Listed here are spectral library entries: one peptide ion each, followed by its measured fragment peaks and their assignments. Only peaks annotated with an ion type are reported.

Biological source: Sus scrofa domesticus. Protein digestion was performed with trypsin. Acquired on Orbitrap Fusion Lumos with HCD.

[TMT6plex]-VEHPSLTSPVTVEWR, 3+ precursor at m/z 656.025
(110.071 16) imm. H
(157.097 12) internal-PS-CO
(158.092 5) y1-NH3
(159.091 5) imm. W
(167.081 12) internal-PS-H2O
(169.133 18) internal-PV-CO
(173.128 5) internal-SL-CO
(175.119 20) y1
(185.092 14) internal-PS
(197.128 8) internal-PV
(201.123 6) internal-SL
(230.170 38) tag ion
(235.119 3) internal-HP
(267.108 3) internal-EH
(284.160 4) internal-SPV
(298.174 31) b3²⁺
(301.243 12) a1
(329.238 19) b1
(330.166 3) internal-TVE
(344.171 10) y2-NH3
(361.198 37) y2
(381.211 52) b5-H2O²⁺
(390.216 23) b5²⁺
(430.286 15) a2
(437.753 6) b6-H2O²⁺
(458.281 91) b2
(488.276 5) b7-H2O²⁺
(490.241 4) y3
(526.286 4) internal-PVTVE
(567.345 39) a3
(589.309 4) y4
(595.340 100) b3
(690.356 21) y5
(761.413 4) b5-H2O
(789.424 10) y6
(886.476 41) y7
(973.507 19) y8
(1074.555 20) y9
(1187.637 7) y10
(1274.670 5) y11
How sure: high, 99%

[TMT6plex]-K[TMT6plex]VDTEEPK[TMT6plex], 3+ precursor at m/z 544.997
(230.170 100) tag ion
(294.217 14) b1²⁺
(343.752 5) b2²⁺
(376.275 37) y1
(401.265 76) b3²⁺
(451.789 9) b4²⁺
(473.328 89) y2
(516.310 25) b5²⁺
(580.831 22) b6²⁺
(584.360 9) y3-H2O
(587.427 11) b1
(602.370 11) y3
(731.415 10) y4
(801.521 14) b3
(832.459 21) y5
(947.484 10) y6
(1003.615 7) a5
(1031.610 13) b5
(1046.554 7) y7
(1132.656 9) a6
(1160.652 14) b6
How sure: high, 99%

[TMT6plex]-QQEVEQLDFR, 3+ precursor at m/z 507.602
(120.081 11) imm. F
(158.092 9) y1-NH3
(175.119 26) y1
(201.123 4) internal-EV-CO
(229.118 4) internal-EV
(230.170 36) tag ion
(240.098 9) internal-QE-H2O
(258.108 5) internal-QE
(305.161 12) y2-NH3
(322.187 100) y2
(330.234 10) a1
(358.229 41) b1
(420.188 4) y3-NH3
(437.215 12) y3
(458.293 11) a2
(469.261 5) b2-NH3
(486.288 57) b2
(550.298 9) y4
(587.335 29) a3
(598.304 5) b3-NH3
(615.330 79) b3
(661.330 8) y5-NH3
(678.357 14) y5
(686.404 5) a4
(714.399 13) b4
(789.388 7) y6-H2O
(807.399 17) y6
(843.441 7) b5
(906.467 4) y7
How sure: high, 99%

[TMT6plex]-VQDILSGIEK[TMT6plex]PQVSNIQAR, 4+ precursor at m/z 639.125
(158.092 3) y1-NH3
(175.119 9) y1
(183.113 3) internal-LS-H2O
(201.123 4) internal-LS
(226.118 8) internal-PQ
(230.170 47) tag ion
(246.156 2) y2
(301.244 4) a1
(325.187 3) internal-PQV
(329.239 9) b1
(374.215 3) y3
(457.298 11) b2
(487.308 11) internal-EK[TMT6plex]
(572.325 100) b3
(601.342 3) y5
(657.414 7) a4
(685.409 49) b4
(688.373 10) y6
(749.931 10) y11²⁺
(787.442 8) y7
(798.493 8) b5
(806.472 3) y12²⁺
(834.983 9) y13²⁺
(878.499 14) y14²⁺
(885.525 3) b6
(915.499 3) y8
(924.535 3) b7-H2O
(935.041 3) y15²⁺
(942.546 7) b7
(995.528 3) y9-NH3
(1012.553 30) y9
How sure: high, 99%